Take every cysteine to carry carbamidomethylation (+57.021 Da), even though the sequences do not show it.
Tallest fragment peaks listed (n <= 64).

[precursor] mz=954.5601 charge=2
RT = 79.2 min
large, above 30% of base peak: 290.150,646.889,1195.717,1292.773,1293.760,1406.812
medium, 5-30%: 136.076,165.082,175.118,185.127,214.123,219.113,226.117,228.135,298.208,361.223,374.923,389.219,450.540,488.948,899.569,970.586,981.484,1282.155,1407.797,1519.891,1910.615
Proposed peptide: FAAVINPPQAGILAVGTIR
Confidence: almost certain, 99%
Intensity explained: 70%
Protein's organism: Aspergillus brasiliensis
Neutral mass: 1907.106 Da
Order not shown by the fragments: F1-A2, P8-A10, G11-I18
Fragment matches: {"175.118": "y1", "185.127": "internal-LA", "219.113": "b2", "226.117": "internal-PQ", "228.135": "internal-IN", "290.150": "b3", "361.223": "a4", "389.219": "b4", "646.889": "y13²⁺", "899.569": "y9", "1195.717": "y12", "1292.773": "y13", "1406.812": "y14"}

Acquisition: Sample from Aspergillus brasiliensis CBS 101740. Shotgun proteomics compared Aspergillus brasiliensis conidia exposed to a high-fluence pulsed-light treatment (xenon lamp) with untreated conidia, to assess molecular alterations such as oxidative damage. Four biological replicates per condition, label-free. Conditions of this sample: strain: CBS 101740; material: conidia; treatment: pulsed light; dose: 1.24 J/cm2. Digestion: trypsin. What were the spectra measured on? Q Exactive HF.